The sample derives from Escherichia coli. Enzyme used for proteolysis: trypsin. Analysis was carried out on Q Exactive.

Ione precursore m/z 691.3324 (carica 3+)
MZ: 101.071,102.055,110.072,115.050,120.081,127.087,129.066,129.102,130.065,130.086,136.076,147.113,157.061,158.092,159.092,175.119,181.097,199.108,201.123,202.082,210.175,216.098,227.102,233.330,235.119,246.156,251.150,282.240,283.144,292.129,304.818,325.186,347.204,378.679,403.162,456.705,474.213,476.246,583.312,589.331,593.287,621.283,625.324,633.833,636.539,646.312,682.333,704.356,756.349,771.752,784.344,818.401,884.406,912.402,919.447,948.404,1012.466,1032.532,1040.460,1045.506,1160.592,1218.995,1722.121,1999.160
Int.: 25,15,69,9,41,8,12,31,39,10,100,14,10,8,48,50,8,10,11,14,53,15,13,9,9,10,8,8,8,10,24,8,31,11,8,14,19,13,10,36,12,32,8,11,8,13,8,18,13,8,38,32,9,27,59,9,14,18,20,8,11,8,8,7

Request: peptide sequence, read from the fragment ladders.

Neutral precursor mass: 2070.975 Da, from m/z 691.3324 at charge 3+.

y series, reading in from the C-terminus, initial value water plus a proton (19.018):
y1 175.119: +156.101 = R
y2 246.156: +71.037 = A
y3 347.204: +101.048 = T
y4 476.246: +129.042 = E
y5 589.331: +113.085 = L/I
y6 704.356: +115.025 = D
y7 818.401: +114.045 = N
y8 919.447: +101.046 = T
y9 1032.532: +113.085 = L/I
y10 1160.592: +128.060 = Q
Going from the last y ion to the whole peptide (MH+): 911.39 = a stretch of undetermined residues

Beginning at a proton (1.007), read the b ions from the N-terminus:
b(n) 474.213: +473.206 = a stretch of undetermined residues
b(n) 621.283: +147.070 = F
b(n) 784.344: +163.061 = Y
b(n) 912.402: +128.058 = Q
b(n) 1040.460: +128.058 = Q

Together the steps give [473.206]FYQQLTNDLETAR, with each open stretch written as its mass. Read L as L or I.

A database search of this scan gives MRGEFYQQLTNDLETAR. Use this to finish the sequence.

473.206 = MRGE (calculated 473.206)
Total: 2070.979 Da calculated, 2070.975 Da from the precursor.

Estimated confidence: secure
Peak annotations: 101.071 (Q immonium) | 102.055 (E immonium) | 120.081 (F immonium) | 136.076 (Y immonium) | 158.092 (y1-NH3) | 175.119 (y1) | 216.098 (internal TN) | 246.156 (y2) | 292.129 (internal YQ) | 347.204 (y3) | 456.705 (b7++) | 474.213 (b4) | 476.246 (y4) | 589.331 (y5) | 593.287 (a5) | 621.283 (b5) | 704.356 (y6) | 756.349 (a6) | 784.344 (b6) | 818.401 (y7) | 884.406 (y15-NH3++) | 912.402 (b7) | 919.447 (y8) | 1012.466 (a8) | 1032.532 (y9) | 1040.460 (b8) | 1160.592 (y10)